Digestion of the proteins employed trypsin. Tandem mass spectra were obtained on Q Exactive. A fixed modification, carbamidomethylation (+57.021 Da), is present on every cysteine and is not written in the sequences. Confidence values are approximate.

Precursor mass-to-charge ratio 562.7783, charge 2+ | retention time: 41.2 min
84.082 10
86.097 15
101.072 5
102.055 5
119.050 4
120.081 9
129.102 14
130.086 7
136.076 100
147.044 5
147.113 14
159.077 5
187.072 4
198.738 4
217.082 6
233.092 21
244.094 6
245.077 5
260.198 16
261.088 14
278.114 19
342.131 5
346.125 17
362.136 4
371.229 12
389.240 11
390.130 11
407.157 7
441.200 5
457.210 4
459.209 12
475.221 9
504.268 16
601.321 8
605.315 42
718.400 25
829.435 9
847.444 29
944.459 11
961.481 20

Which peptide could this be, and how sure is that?
YNELTDELK
Confidence in the match: near certain, 99%

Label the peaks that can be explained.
{"84.08": "Imm-K-NH3", "86.10": "Imm-L/I", "102.06": "Imm-E", "129.10": "y(1)-H2O", "130.09": "y(1)-NH3", "136.08": "Imm-Y", "147.11": "y(1)", "217.08": "int. TD", "244.09": "int. NE", "245.08": "int. DE", "260.20": "y(2)", "261.09": "b(2)-NH3", "278.11": "b(2)", "346.13": "int. TDE", "371.23": "y(3)-H2O", "389.24": "y(3)", "390.13": "b(3)-NH3", "407.16": "b(3)", "459.21": "int. ELTD", "504.27": "y(4)", "605.32": "y(5)", "718.40": "y(6)", "829.44": "y(7)-H2O", "847.44": "y(7)", "944.46": "y(8)-NH3", "961.48": "y(8)"}

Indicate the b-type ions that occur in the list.
b2 and b3.

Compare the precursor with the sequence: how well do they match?
The calculated value is m/z 562.7771, and the resulting error is +2.1 ppm.

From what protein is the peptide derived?
Chaperone protein DnaK (dnaK, A0A0B7GVT9, Treponema phagedenis), residues 77 to 85.

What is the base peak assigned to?
At m/z 136.076 the ion is Imm-Y, which denotes the immonium ion of tyrosine.